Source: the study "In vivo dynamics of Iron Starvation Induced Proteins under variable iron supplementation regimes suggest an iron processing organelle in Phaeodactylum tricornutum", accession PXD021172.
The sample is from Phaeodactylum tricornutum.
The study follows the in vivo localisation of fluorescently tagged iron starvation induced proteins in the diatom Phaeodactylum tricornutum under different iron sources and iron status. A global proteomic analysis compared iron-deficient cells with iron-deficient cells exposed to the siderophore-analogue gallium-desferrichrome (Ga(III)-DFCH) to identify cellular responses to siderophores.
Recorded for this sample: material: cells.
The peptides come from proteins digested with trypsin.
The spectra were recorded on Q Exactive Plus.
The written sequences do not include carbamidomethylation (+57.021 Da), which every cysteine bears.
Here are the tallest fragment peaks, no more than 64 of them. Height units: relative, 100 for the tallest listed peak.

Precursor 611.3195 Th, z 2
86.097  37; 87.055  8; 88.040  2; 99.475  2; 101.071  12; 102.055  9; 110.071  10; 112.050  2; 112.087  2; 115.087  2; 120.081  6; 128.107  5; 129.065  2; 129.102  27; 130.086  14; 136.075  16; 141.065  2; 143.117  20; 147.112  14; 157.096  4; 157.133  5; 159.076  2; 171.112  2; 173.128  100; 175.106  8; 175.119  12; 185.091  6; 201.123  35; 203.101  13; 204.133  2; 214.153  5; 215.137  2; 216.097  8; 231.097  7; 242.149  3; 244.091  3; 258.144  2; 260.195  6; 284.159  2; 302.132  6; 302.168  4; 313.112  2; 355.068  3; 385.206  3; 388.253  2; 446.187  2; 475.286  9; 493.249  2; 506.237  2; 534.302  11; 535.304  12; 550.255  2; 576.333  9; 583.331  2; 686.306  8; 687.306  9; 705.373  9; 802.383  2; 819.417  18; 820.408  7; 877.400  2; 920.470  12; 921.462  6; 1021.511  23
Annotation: 147.112 -> y(1), 260.195 -> y(2), 388.253 -> y(3), 475.286 -> y(4), 576.333 -> y(5), 705.373 -> y(6), 819.417 -> y(7), 920.470 -> y(8), 1021.511 -> y(9), 201.123 -> b(2), 302.168 -> b(3), 129.102 -> y(1)-H2O, 130.086 -> y(1)-NH3, 802.383 -> y(7)-NH3, 284.159 -> b(3)-H2O, 385.206 -> b(4)-H2O, 173.128 -> a(2), 175.106 -> int(TT-CO), 185.091 -> int(TT-H2O), 203.101 -> int(TT), 214.153 -> int(QL-CO), 215.137 -> int(IT), 216.097 -> int(TN), 231.097 -> int(ET), 242.149 -> int(QL), 244.091 -> int(NE), 446.187 -> int(TTNE), 86.097 -> imm L/I, 87.055 -> imm N, 101.071 -> imm Q, 102.055 -> imm E
Match: SITTNETSQLK
Probability: 0.99
Modifications: none
Formula: C50H88N14O21
Calculated mass: 1220.6248 Da
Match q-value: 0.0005
Source protein: Ribosomal protein eL8/eL30/eS12/Gadd45 domain-containing protein (PHATRDRAFT_9983, B7FSJ0)
Cleavage: one end was not made by the enzyme
Residues the ladder does not order: S1-I2